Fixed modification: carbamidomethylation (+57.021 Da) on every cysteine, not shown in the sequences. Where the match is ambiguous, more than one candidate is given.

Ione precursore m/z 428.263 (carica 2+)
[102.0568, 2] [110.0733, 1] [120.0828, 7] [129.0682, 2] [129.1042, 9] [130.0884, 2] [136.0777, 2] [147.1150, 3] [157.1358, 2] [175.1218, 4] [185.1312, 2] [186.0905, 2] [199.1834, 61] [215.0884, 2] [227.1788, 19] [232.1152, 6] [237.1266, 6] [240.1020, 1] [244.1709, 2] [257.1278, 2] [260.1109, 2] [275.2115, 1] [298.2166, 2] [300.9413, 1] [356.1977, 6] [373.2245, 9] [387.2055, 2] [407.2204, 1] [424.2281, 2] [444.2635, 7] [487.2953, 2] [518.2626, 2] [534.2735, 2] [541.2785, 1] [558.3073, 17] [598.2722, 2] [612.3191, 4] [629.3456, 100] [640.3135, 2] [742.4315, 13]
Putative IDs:
1. IIANAPTR	99%
Molecular formula: C37H66N12O11 | Monoisotopic mass: 854.4974 Da | Intensity explained: 80% | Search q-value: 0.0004 | Neutral mass: 854.511 Da | Stretches of unproven order: P6-T7
Fragment matches:
157.14	int. IA-CO
175.12	y1+
185.13	int. IA
186.09	int. AN
199.18	a2+
227.18	b2+
257.13	int. ANA
298.22	b3+
356.20	y3-NH3+
373.22	y3+
444.26	y4+
541.28	y5-NH3+
558.31	y5+
612.32	y6-NH3+
629.35	y6+
742.43	y7+

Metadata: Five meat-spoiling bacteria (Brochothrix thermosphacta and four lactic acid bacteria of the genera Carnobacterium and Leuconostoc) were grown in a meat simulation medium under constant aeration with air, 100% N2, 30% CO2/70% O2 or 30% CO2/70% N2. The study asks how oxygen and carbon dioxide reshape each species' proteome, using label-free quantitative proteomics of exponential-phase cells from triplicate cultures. Recorded for this sample: material: bacterial cells; medium: meat simulation medium; time: exponential growth phase. The protease used was trypsin. Precursors were fragmented using HCD; instrument: Q Exactive HF-X.